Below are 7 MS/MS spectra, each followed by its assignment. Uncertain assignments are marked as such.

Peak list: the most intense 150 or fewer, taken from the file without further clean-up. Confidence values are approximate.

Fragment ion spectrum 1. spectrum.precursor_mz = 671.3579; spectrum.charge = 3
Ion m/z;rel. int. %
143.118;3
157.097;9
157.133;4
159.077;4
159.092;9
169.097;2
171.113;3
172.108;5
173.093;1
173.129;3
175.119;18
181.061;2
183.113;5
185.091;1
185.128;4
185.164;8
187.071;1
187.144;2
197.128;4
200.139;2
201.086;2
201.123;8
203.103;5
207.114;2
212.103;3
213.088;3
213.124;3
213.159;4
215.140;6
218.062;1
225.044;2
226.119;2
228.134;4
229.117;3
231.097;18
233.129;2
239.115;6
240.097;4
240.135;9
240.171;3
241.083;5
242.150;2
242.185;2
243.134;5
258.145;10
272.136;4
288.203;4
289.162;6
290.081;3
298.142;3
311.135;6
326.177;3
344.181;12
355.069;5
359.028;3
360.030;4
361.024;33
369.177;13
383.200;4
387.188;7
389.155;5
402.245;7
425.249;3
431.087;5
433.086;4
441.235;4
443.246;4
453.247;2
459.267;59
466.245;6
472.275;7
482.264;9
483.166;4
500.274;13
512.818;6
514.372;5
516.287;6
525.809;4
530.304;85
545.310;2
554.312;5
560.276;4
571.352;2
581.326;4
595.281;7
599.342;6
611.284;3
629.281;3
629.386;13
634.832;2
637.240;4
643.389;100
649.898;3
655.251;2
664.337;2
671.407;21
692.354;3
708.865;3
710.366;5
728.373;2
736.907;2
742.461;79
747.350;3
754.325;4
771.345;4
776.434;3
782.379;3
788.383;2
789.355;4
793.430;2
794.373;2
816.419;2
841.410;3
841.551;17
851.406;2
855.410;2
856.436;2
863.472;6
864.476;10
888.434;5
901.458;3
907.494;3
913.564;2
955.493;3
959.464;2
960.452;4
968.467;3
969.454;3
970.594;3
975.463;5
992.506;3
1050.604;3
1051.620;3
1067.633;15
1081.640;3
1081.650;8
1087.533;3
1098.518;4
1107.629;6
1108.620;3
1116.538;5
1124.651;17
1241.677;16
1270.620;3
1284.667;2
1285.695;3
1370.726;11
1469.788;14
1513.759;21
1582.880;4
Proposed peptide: GVTELVEC(+57.02)GPGK(+43.01)VLAGLNR [probable]
Modified residues: carbamidomethylation on C8 and carbamylation on K12 | Chemical formula: C85H146N26O28S | Precursor error: -0.1 ppm | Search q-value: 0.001 | Measured neutral mass: 2011.052 Da
Fragment ions: 643.39 y6, 530.30 y5, 742.46 y7, 459.27 y4, 231.10 int(TE), 175.12 y1, 1124.65 y11, 1067.63 y10, 369.18 b4-H2O, 500.27 b5, 344.18 int(TEL), 258.15 b3, 482.26 b5-H2O, 157.10 b2, 240.14 b3-H2O, 185.16 int(LV-CO), 201.12 int(VT), 387.19 b4, 472.28 a5, 402.25 y3, 215.14 int(EL-CO), 599.34 b6, 1107.63 y11-NH3, 289.16 y2, 710.37 b7-H2O, 554.31 y11-NH3(2+), 203.10 int(TE-CO), 389.16 int(VEC(+57.02)), 243.13 int(EL), 183.11 int(VT-H2O), 213.16 int(LV), 525.81 y10-NH3(2+), 272.14 y2-NH3, 228.13 int(LN), 581.33 b6-H2O, 185.13 int(LA), 443.25 int(VTEL), 157.13 int(LA-CO), 383.20 int(GPGK(+43.01)), 425.25 int(PGK(+43.01)V), 213.09 int(TE-H2O), 229.12 int(VE), 212.10 int(GPG), 326.18 int(PGK(+43.01)), 1050.60 y10-NH3, 290.08 int(EC(+57.02)), 173.13 int(VT-CO), 1051.62 y10-NH3 13C, 1108.62 y11-NH3 13C, 171.11 int(GL), 143.12 int(GL-CO), 1270.62 b12, 571.35 a6, 200.14 int(LN-CO), 913.56 y8, 242.15 int(LAG), 218.06 int(C(+57.02)G)

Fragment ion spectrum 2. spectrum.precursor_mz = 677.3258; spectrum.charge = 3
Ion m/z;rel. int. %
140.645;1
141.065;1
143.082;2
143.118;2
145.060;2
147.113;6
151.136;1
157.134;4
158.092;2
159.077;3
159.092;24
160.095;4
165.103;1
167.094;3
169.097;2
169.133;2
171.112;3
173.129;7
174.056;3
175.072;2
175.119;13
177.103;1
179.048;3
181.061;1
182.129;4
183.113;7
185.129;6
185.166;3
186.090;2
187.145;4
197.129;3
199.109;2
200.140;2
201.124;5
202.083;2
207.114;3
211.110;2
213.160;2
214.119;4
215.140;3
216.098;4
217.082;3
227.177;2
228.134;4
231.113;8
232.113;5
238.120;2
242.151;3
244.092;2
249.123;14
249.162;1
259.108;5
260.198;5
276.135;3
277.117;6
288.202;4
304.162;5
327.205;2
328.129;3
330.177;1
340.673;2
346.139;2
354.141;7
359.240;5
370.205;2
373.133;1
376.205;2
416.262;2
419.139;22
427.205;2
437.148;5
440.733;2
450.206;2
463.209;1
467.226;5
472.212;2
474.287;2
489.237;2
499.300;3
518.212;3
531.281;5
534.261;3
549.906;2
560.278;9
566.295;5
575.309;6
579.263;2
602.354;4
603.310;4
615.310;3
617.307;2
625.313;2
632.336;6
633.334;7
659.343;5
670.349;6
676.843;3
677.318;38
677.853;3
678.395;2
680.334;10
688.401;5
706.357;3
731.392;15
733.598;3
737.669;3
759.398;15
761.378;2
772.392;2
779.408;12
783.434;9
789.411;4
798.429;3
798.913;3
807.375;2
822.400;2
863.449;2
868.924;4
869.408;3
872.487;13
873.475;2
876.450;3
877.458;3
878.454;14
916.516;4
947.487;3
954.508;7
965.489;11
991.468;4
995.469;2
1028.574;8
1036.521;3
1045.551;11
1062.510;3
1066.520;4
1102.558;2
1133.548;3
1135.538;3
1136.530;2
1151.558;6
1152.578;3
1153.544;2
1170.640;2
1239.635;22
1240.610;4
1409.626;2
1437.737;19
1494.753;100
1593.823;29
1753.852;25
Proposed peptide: EFC(+57.02)VGPTH(+57.02)EEVITDLAR [favoured]
Measured neutral mass: 2028.956 Da
Fragment ions: 1494.75 y13, 677.32 precursor(3+), 1593.82 y14, 1753.85 y15, 1239.64 y10, 419.14 b3-H2O, 1437.74 y12, 249.12 a2, 175.12 y1, 1045.55 y9, 185.13 int(LA), 277.12 b2, 575.31 y5, 688.40 y6, 437.15 b3, 259.11 b2-H2O, 359.24 y3, 157.13 int(LA-CO), 187.15 int(IT-CO), 916.52 y8, 868.92 y15-NH3(2+), 171.11 int(PT-CO), 217.08 int(TD), 215.14 int(IT), 197.13 int(IT-H2O), 185.17 int(VI-CO), 518.21 b4-H2O, 158.09 y1-NH3, 213.16 int(VI), 199.11 int(PT), 450.21 int(GPTH(+57.02))

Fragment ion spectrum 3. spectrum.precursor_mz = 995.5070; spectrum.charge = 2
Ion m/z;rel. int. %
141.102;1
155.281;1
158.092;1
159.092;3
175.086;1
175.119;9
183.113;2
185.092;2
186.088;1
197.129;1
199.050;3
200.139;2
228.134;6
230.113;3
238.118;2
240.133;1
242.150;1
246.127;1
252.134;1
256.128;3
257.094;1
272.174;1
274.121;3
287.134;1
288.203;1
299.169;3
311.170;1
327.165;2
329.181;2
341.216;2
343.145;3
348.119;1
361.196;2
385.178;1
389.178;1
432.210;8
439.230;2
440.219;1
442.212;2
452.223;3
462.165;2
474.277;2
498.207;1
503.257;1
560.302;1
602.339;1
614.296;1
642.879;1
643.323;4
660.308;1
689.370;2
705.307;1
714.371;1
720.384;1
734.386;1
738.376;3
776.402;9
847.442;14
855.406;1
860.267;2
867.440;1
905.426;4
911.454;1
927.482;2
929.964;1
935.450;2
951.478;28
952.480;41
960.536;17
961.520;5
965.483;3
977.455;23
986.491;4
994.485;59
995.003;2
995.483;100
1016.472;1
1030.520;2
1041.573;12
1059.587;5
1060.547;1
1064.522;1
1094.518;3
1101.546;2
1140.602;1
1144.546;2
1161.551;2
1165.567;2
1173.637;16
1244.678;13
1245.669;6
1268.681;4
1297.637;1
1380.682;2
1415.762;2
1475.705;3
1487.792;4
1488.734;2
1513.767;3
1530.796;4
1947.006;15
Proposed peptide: (+43.01)-VSVNLSARQFADGQLGER [uncertain]
Measured neutral mass: 1988.999 Da
Fragment ions: 175.12 y1, 986.49 precursor-H2O(2+), 1530.80 y14-NH3, 643.32 b6, 230.11 b2, 329.18 b3, 361.20 y3, 474.28 y4, 602.34 y5, 311.17 b3-H2O, 714.37 b7, 158.09 y1-NH3, 287.13 y2-NH3

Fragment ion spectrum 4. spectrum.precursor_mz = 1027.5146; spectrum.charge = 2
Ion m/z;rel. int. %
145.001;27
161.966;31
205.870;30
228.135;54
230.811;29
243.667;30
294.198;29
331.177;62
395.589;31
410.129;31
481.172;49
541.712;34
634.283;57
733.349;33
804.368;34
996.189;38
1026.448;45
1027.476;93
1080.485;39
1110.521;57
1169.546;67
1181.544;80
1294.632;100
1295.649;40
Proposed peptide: M(+15.99)HQRQHFEALAEDLRR at M+1 [uncertain]; else ADVSYASGKAELKVDEGASR at M+1 [outside chance]
Measured neutral mass: 2053.015 Da (M+1 peak)
Fragment ions (first sequence): 1294.63 b10, 1181.54 b9, 1110.52 b8, 1295.65 b10 13C

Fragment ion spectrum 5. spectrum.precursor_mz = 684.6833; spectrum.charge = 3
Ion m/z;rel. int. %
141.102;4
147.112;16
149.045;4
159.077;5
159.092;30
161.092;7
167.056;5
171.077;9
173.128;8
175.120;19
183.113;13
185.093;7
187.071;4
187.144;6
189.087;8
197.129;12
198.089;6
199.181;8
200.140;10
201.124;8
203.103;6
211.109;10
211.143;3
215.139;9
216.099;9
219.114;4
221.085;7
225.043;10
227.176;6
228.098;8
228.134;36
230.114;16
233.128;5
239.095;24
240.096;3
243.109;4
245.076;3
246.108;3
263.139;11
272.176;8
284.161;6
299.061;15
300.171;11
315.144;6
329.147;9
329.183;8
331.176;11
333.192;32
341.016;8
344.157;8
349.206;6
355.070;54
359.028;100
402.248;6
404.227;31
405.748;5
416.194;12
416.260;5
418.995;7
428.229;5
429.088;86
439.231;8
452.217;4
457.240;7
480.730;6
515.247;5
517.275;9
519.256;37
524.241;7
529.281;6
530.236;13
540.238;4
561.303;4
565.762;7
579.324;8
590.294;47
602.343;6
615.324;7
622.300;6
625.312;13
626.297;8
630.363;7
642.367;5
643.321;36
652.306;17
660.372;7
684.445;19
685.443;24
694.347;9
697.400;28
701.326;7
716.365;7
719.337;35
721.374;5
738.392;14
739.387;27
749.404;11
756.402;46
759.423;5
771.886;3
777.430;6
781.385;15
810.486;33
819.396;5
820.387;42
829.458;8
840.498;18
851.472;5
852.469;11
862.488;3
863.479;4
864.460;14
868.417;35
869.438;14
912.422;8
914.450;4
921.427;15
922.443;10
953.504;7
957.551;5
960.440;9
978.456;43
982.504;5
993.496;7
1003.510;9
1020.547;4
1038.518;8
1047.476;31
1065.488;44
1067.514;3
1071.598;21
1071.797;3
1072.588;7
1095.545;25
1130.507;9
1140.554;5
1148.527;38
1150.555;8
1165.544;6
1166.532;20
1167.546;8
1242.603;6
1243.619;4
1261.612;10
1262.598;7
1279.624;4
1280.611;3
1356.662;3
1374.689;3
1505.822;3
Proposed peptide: TQVHVLAQQSAGLEQ(+0.98)GQEK [favoured]; else TQVHVLAQQSAGLEQGQ(+0.98)EK [outside chance]
Measured neutral mass: 2051.028 Da
Fragment ions (first sequence): 590.29 y5, 643.32 y12-H2O(2+), 719.34 y6, 404.23 y3, 1047.48 y10, 652.31 y12(2+), 230.11 b2, 147.11 y1, 749.40 b7, 331.18 b6-NH3(2+), 960.44 y9, 439.23 b8(2+), 329.18 b3, 660.37 b6-H2O, 524.24 y10(2+), 953.50 b18(2+), 701.33 y6-H2O, 480.73 y9(2+), 515.25 y10-H2O(2+), 1356.66 y13-H2O, 1374.69 y13

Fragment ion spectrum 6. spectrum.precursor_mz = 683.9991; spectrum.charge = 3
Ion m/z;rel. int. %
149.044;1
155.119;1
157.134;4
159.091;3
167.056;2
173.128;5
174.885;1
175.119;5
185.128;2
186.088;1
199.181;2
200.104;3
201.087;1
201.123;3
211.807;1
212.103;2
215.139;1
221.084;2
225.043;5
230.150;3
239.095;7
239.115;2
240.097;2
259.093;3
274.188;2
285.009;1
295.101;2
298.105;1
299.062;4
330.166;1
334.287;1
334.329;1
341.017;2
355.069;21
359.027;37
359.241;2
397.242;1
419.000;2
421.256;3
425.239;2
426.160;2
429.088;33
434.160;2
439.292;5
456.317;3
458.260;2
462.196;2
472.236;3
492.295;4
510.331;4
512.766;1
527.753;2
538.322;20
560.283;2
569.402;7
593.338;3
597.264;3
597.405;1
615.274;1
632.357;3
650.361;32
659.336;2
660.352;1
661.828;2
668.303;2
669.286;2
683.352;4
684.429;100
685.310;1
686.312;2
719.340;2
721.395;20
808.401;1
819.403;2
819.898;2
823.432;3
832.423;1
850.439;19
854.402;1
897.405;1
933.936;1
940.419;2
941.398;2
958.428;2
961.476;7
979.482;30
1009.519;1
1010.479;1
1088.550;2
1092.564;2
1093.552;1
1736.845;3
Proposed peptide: EDAQK(+43.01)AGQSIEEAGTAFVR [probable]
Modified residues: carbamylation on K5 | Chemical formula: C85H136N26O33 | Precursor error: -0.4 ppm | Measured neutral mass: 2048.975 Da
Fragment ions: 650.36 y6, 979.48 y9, 721.40 y7, 850.44 y8, 961.48 y9-H2O, 175.12 y1, 492.30 y4, 593.34 y5, 597.26 b5-H2O, 421.26 y3, 632.36 y6-H2O, 426.16 b4-H2O, 940.42 b9-H2O, 958.43 b9, 1092.56 y10, 669.29 b6-NH3, 274.19 y2, 686.31 b6, 527.75 b10-NH3(2+), 941.40 b9-NH3, 668.30 b6-H2O, 298.11 b3-H2O, 832.42 y8-H2O, 615.27 b5, 330.17 int(SIE), 1093.55 y10 13C

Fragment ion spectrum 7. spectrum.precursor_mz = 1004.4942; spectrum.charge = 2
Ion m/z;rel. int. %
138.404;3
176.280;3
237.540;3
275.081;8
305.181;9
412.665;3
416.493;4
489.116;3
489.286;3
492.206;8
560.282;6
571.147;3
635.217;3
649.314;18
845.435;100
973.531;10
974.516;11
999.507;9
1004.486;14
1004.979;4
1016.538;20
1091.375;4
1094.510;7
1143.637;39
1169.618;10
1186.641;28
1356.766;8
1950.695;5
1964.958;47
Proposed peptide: FTENC(+57.02)GIGIK(+43.01)PVSQEGTK [uncertain]
Measured neutral mass: 2006.974 Da
Fragment ions: 845.44 y8, 1186.64 y11, 1016.54 y9, 649.31 y6, 1004.49 precursor(2+), 1169.62 y11-NH3, 999.51 y9-NH3, 305.18 y3, 275.08 int(NC(+57.02)), 492.21 b4, 1004.98 precursor(2+) 13C, 635.22 b5-NH3

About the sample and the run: Derived from Pseudomonas aeruginosa BWHPSA046. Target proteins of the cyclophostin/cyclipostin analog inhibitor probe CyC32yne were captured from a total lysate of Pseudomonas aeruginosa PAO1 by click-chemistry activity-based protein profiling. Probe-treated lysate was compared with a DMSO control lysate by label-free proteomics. The proteins underwent trypsin digestion. Data were collected on Q Exactive Plus. Where isotope peaks gave a fragment's charge, it was converted to its singly charged m/z.